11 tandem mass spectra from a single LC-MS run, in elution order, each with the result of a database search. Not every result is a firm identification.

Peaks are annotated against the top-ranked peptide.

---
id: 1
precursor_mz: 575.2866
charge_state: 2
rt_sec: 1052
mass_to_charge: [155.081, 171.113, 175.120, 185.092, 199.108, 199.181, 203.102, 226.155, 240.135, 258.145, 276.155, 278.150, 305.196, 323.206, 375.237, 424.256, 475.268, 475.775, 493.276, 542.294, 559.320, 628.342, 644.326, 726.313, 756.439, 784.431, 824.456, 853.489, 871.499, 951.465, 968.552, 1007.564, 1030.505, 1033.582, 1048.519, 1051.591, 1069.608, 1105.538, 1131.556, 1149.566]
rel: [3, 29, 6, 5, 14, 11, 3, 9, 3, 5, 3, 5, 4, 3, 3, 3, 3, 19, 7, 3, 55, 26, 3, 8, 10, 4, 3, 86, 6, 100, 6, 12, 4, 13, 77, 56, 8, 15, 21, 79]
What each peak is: a2 (171.113), y1 (175.120), internal PS (185.092), b2 (199.108), internal PK (226.155), b3-H2O (278.150), internal PPK (323.206), y3 (375.237), b4 (424.256), y9-H3PO4 2+ (475.775), b5-H3PO4 (493.276), y5-NH3 (542.294), y5 (559.320), y6-H3PO4 (628.342), y6 (726.313), y7-H3PO4 (756.439), y8-H3PO4 (853.489), y8 (951.465), y9-H2O (1030.505), y9 (1048.519), parent (1149.566)
Rank 1: TPPKS[Phospho]PSSLR
Certainty: secure, 99%
Not ruled out: none
Molecular formula: C46H81N14O18P
Share of listed intensity explained: 75%
Precursor neutral mass: 1148.559 Da

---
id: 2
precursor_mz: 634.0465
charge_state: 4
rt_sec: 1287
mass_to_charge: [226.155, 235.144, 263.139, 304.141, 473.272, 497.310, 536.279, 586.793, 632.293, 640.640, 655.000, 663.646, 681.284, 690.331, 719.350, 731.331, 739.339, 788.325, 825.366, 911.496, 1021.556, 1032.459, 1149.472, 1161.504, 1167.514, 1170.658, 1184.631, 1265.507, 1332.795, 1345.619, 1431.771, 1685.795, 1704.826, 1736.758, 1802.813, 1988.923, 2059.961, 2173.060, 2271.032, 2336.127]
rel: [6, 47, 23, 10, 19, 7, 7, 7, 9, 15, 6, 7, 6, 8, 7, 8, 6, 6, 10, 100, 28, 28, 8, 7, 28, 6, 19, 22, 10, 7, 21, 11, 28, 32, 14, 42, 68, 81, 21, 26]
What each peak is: internal KP (226.155), a2 (235.144), b2 (263.139), y5 (473.272), internal PAAAQP (536.279), y19 3+ (640.640), y10 (911.496), y15 (1431.771), y17 (1685.795), y20-H3PO4 (1988.923), b20-H3PO4 (2059.961), y22-H3PO4 (2173.060), y22 (2271.032), y23-H3PO4 (2336.127)
Rank 1: VYIAS[Phospho]PHSS[Phospho]PAHSKPAAAQPTGAK
Certainty: favoured, 65%
Not ruled out: VYIAS[Phospho]PHS[Phospho]SPAHSKPAAAQPTGAK, outside chance, 10%; VYIASPHS[Phospho]S[Phospho]PAHSKPAAAQPTGAK, outside chance, 5%
Precursor neutral mass: 2532.157 Da

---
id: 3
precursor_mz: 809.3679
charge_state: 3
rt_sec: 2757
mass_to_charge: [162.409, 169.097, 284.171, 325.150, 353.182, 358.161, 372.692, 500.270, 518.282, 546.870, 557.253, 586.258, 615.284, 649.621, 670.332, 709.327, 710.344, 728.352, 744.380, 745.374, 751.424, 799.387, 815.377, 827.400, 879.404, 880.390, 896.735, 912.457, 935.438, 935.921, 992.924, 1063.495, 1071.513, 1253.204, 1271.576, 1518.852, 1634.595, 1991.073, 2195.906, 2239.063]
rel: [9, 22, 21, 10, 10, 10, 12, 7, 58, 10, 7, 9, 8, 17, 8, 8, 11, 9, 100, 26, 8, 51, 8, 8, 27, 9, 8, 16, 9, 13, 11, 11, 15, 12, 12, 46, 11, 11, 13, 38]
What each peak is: b2 (169.097), y2 (284.171), b4-H2O (325.150), internal DLE (358.161), y6 2+ (372.692), y4-H2O (500.270), y4 (518.282), b6 (557.253), b7 (670.332), y6 (744.380), b8 (799.387), y7-H3PO4 (827.400), b9 (912.457), y16 2+ (935.438), y17 2+ (992.924)
Rank 1: APSSVDLEIQSEGTST[Phospho]PEPHHK
Certainty: favoured, 65%
Not ruled out: APSSVDLEIQS[Phospho]EGTSTPEPHHK, outside chance, 10%; APSSVDLEIQSEGTS[Phospho]TPEPHHK, outside chance, 10%; APSSVDLEIQSEGT[Phospho]STPEPHHK, outside chance, 5%
Precursor neutral mass: 2425.082 Da

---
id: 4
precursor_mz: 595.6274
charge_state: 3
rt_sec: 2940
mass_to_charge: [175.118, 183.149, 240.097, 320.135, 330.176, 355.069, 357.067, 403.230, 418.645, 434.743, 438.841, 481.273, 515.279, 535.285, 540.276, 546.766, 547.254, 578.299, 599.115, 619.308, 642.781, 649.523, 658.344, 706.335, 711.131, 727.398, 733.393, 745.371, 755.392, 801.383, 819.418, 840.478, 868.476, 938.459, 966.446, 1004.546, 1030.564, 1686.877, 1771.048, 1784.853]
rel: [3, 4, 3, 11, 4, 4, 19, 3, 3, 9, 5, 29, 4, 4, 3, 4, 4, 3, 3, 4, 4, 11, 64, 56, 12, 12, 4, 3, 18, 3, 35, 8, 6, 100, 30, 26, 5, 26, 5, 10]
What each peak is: b3 (320.135), y3 (403.230), b8-H3PO4 2+ (434.743), y9 2+ (515.279), b9 2+ (540.276), y5 (619.308), b6-H3PO4 (658.344), y6 (706.335), b7-H3PO4 (755.392), y7 (819.418), b8-H3PO4 (868.476), a8 (938.459), b8 (966.446)
Rank 1: [Gln->pyro-Glu]-QAHLRS[Phospho]PLLSSEQQK
Certainty: secure, 99%
Not ruled out: none
Molecular formula: C73H122N23O27P
Share of listed intensity explained: 61%
Precursor neutral mass: 1783.860 Da

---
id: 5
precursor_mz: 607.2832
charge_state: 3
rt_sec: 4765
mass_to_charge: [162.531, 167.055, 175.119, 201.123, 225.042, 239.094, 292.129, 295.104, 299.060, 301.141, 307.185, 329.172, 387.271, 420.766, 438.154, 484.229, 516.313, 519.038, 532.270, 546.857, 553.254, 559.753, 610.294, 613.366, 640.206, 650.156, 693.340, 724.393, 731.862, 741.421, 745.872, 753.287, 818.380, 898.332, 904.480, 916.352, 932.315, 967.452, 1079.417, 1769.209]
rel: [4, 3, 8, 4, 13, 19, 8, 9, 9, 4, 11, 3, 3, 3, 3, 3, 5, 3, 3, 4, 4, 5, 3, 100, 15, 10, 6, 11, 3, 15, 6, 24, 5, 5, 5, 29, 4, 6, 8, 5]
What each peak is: y1 (175.119), internal YQ (292.129), y5 2+ (307.185), y3 (387.271), y4 (516.313), y5 (613.366), b5 (640.206), y6-NH3 (724.393), y6 (741.421), b6 (753.287), b7-H3PO4 (818.380), b7-H2O (898.332), y7 (904.480), b7 (916.352), b8 (1079.417)
Rank 1: SRS[Phospho]NDLYYQPEVLR
Certainty: uncertain, 55%
Not ruled out: S[Phospho]RSNDLYYQPEVLR, uncertain, 45%
Precursor neutral mass: 1818.828 Da

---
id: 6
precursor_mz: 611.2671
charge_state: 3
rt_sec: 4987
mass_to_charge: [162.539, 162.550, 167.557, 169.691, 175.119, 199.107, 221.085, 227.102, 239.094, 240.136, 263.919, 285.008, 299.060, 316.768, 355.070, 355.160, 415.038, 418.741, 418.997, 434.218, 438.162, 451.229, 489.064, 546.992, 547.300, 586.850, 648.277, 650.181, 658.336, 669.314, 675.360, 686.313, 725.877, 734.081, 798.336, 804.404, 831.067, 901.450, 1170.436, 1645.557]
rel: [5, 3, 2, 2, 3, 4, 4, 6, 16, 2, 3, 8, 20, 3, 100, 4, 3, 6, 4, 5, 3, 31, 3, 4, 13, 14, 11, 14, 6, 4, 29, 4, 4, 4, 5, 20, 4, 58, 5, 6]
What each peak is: y1 (175.119), internal PEQ (355.160), y3 (434.218), y7 2+ (451.229), y4 (547.300), y5-NH3 (658.336), y5 (675.360), y6 (804.404), y7 (901.450)
Rank 1: GQKS[Phospho]MDGFPEQLC[Carbamidomethyl]VR
Certainty: probable, 90%
Not ruled out: none
Molecular formula: C73H119N22O27PS2
Share of listed intensity explained: 38%
Precursor neutral mass: 1830.779 Da

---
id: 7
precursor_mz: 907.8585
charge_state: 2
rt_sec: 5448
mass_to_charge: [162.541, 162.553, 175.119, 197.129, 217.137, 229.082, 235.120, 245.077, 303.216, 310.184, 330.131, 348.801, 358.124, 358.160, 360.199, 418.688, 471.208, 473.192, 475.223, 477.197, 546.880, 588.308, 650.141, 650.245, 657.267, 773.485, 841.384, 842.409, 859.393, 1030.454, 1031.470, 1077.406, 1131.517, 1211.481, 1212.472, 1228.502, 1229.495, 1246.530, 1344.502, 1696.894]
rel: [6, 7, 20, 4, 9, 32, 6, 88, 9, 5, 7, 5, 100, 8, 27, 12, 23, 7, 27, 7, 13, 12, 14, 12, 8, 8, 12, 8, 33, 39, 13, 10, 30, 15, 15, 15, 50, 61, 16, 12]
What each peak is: y1 (175.119), b2 (229.082), internal DE (245.077), a3 (330.131), b3 (358.124), internal DEI (358.160), y3 (360.199), b4 (471.208), y4 (475.223), y5 (588.308), y8-H3PO4 (859.393), y10-H3PO4 (1030.454), y12-H3PO4 (1246.530), y12 (1344.502)
Rank 1: [Acetyl]-ADEIDTGNSS[Phospho]DLDNAR
Certainty: uncertain, 60%
Not ruled out: [Acetyl]-ADEIDTGNS[Phospho]SDLDNAR, outside chance, 35%
Precursor neutral mass: 1813.702 Da

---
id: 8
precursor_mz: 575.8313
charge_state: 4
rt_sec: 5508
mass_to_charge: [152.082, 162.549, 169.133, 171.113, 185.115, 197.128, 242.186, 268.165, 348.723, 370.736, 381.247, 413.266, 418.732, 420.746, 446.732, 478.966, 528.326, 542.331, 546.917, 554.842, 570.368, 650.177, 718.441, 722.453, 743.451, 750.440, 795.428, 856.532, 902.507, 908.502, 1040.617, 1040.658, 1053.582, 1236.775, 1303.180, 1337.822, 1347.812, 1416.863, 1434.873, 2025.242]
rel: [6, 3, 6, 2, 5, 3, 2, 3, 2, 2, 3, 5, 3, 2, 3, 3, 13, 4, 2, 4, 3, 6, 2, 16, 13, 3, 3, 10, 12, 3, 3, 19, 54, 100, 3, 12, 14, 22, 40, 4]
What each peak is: internal PV-CO (169.133), internal VA (171.113), internal PV (197.128), b2 (242.186), internal PVA (268.165), b4-NH3 (381.247), y13 3+ (478.966), y4 (528.326), y10 2+ (570.368), y6 (743.451), y7 (856.532), y16 2+ (908.502), y9 (1040.658), y11 (1236.775), y12 (1337.822), y13-H2O (1416.863), y13 (1434.873)
Rank 1: LKVGSTS[Phospho]LPTPVALISKPQRK
Certainty: uncertain, 45%
Not ruled out: LKVGST[Phospho]SLPTPVALISKPQRK, outside chance, 35%; LKVGS[Phospho]TSLPTPVALISKPQRK, outside chance, 15%
Precursor neutral mass: 2299.296 Da

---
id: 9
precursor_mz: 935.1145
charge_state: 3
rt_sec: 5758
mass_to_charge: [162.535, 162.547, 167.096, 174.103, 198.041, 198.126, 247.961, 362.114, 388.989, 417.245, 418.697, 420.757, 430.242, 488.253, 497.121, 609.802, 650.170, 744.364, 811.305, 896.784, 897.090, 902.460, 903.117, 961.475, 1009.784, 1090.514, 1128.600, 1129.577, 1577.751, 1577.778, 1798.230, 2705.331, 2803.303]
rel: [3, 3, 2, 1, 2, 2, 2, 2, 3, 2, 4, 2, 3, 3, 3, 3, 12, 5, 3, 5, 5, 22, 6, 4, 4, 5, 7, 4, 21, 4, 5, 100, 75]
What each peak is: y3 2+ (167.096), b2-H3PO4 (198.126), y4 (430.242), internal PFDK (488.253), y11 2+ (609.802), parent-H3PO4 3+ (902.460), y9 (961.475), y10 (1090.514), b11-H3PO4 (1128.600), y14 (1577.751)
Rank 1: KS[Phospho]AVQGVSFEIPFDKESTNQTPTGR
Certainty: uncertain, 50%
Not ruled out: KSAVQGVS[Phospho]FEIPFDKESTNQTPTGR, outside chance, 35%
Precursor neutral mass: 2802.322 Da

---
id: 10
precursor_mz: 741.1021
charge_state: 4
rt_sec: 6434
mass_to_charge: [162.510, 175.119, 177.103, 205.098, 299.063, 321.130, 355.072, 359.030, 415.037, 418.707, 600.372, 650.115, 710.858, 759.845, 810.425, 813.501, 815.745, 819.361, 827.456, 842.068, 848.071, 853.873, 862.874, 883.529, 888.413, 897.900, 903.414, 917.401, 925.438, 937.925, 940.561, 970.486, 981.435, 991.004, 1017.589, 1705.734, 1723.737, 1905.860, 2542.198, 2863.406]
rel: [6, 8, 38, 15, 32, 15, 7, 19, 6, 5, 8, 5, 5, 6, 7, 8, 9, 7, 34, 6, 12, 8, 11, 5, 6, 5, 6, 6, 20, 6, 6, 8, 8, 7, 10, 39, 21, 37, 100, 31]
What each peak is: a2 (177.103), b2 (205.098), y5 (600.372), b9-H2O (810.425), y8-H3PO4 (827.456), y24 3+ (848.071), y16 2+ (888.413), y8 (925.438), y17 2+ (937.925), y9-H3PO4 (940.561), y18 2+ (981.435), b20-H2O (1905.860), y24 (2542.198)
Rank 1: GFSGAPPLTATSVEEAGT[Phospho]VALSAS[Phospho]PVKEK
Certainty: uncertain, 50%
Not ruled out: GFSGAPPLTATS[Phospho]VEEAGTVALSAS[Phospho]PVKEK, outside chance, 15%; GFSGAPPLTATSVEEAGT[Phospho]VALS[Phospho]ASPVKEK, outside chance, 10%
Precursor neutral mass: 2960.379 Da

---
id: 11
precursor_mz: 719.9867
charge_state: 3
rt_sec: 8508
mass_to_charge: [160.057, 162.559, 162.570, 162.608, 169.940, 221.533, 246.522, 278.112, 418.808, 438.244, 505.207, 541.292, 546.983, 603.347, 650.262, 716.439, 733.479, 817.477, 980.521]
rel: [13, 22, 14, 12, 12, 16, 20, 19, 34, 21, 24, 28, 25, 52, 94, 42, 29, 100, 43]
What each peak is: y9 2+ (541.292), y5 (603.347), y6 (716.439), y7 (817.477)
Rank 1: RTS[Phospho]S[Phospho]IADEGTYTLDSIIR
Certainty: outside chance, 15%
Not ruled out: RT[Phospho]SS[Phospho]IADEGTYTLDSIIR, outside chance, 10%; RT[Phospho]S[Phospho]SIADEGTYTLDSIIR, outside chance, 10%; RTSS[Phospho]IADEGT[Phospho]YTLDSIIR, outside chance, 5%
Precursor neutral mass: 2156.938 Da

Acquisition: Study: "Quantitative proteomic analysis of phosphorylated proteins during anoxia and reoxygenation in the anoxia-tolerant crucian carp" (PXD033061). Sample: Carassius carassius. Conditions of this sample: material: brain; extract: phosphopeptides (TiO2 enrichment). Proteins were subjected to digestion with trypsin. The data come from Q Exactive.